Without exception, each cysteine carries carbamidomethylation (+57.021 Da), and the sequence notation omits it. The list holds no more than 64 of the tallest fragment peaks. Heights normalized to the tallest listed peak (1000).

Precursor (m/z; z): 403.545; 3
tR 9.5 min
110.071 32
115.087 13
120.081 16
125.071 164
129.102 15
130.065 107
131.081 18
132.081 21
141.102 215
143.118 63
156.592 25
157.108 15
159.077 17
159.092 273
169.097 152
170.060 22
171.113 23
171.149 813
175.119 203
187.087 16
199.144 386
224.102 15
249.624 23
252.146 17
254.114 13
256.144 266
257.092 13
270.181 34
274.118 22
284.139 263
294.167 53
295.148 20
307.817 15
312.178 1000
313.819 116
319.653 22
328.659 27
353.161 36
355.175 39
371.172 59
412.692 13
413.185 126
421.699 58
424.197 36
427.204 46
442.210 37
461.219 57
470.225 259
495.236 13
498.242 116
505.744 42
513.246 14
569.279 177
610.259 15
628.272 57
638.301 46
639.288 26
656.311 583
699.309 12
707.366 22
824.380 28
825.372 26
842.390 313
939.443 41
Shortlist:
1) VVAPWSAADHR, 99%
PTMs: none; Elemental formula: C54H81N17O15; Theoretical neutral mass: 1207.6098 Da; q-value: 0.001; Species: Dictyostelium discoideum; Measured neutral mass: 1207.613 Da; Residues the ladder does not order: none
Peak identities:
175.119	y1
312.178	y2
156.592	y2^2
427.204	y3
498.242	y4
249.624	y4^2
569.279	y5
656.311	y6
328.659	y6^2
842.390	y7
421.699	y7^2
939.443	y8
470.225	y8^2
313.819	y8^3
505.744	y9^2
199.144	b2
270.181	b3
157.108	y1-H2O
294.167	y2-H2O
295.148	y2-NH3
638.301	y6-H2O
639.288	y6-NH3
319.653	y6-H2O^2
824.380	y7-H2O
412.692	y7-H2O^2
413.185	y7-NH3^2
461.219	y8-H2O^2
171.149	a2
131.081	internal SA-CO
141.102	internal AP-CO
143.118	internal VA-CO
159.077	internal SA
169.097	internal AP
171.113	internal VA
256.144	internal PW-CO
274.118	internal WS
284.139	internal PW
353.161	internal PWS-H2O
355.175	internal APW
371.172	internal PWS
442.210	internal APWS
513.246	internal PWSAA
628.272	internal PWSAAD
110.071	immonium H
159.092	immonium W

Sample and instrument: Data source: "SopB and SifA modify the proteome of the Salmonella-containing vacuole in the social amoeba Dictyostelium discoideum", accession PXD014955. Organisms in this study: Dictyostelium discoideum and Salmonella enterica subsp. enterica serovar Typhimurium str. 14028S. The study asks how the Salmonella Typhimurium effectors SopB and SifA remodel the Salmonella-containing vacuole in the amoeba Dictyostelium discoideum. Fractions enriched in the vacuoles were isolated from amoebae infected with wild-type, sopB or sifA bacteria and analysed by gel-fractionated shotgun proteomics. Experimental condition: fraction: gel slice 7. Protein cleavage by trypsin. Instrument: Q Exactive (fragmentation by HCD).